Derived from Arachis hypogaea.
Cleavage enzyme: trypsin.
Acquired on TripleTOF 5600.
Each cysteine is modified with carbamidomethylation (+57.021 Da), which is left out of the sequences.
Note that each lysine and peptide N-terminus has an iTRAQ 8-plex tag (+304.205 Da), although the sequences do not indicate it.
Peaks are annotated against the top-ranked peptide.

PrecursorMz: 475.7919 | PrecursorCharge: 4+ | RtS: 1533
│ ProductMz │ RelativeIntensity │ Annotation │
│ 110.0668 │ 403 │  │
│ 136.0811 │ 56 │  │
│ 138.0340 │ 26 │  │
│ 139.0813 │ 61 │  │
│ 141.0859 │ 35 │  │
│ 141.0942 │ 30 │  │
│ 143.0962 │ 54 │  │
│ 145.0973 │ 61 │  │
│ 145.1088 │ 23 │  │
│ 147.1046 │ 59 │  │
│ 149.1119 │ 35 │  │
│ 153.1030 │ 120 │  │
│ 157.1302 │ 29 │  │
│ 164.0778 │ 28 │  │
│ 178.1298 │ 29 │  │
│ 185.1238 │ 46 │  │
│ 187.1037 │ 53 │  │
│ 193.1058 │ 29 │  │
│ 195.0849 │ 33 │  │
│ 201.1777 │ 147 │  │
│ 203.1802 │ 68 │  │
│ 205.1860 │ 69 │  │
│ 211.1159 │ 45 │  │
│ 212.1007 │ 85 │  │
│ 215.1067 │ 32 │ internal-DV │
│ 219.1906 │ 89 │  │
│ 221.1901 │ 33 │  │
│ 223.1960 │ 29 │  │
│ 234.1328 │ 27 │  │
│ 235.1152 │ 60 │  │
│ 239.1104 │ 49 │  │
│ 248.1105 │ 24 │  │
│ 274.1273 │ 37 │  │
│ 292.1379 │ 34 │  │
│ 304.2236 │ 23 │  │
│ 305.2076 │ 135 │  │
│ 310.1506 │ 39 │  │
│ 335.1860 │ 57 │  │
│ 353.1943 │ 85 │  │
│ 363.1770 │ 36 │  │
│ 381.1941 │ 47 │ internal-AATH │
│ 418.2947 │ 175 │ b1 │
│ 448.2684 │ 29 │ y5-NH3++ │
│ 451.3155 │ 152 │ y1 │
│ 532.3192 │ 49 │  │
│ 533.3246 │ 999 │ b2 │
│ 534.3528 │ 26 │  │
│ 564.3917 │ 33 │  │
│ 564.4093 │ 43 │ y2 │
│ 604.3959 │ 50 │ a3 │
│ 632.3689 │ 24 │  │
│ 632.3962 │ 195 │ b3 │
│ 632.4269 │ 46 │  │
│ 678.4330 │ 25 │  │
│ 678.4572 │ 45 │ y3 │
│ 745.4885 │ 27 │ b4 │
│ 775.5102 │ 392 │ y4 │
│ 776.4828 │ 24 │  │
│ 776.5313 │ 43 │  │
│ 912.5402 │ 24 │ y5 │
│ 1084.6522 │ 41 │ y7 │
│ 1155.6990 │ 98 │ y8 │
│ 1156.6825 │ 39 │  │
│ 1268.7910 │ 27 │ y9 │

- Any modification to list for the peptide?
  None to report.

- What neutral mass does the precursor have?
  1899.138 Da. Working: subtract the proton mass 1.00728 from the m/z, then multiply by 4.

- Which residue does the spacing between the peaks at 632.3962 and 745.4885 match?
  Observed difference: 113.0923. Matching residue: leucine or isoleucine (L/I). Residue mass: 113.0841.

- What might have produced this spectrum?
  1. LDVLAATHPNLK (confidence 0.99)

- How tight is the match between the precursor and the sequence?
  Against the calculated m/z of 475.7924, the error is -1.0 ppm.

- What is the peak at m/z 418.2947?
  m/z 418.2947 is identified as b1, representing the first residue (L), charge 1+.

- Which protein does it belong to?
  NADH-cytochrome b5 reductase (Ahy_B10g100658, A0A444WXE2), residues 245 to 256.

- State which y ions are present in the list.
  y1, y2, y3, y4, y5, y7, y8 and y9.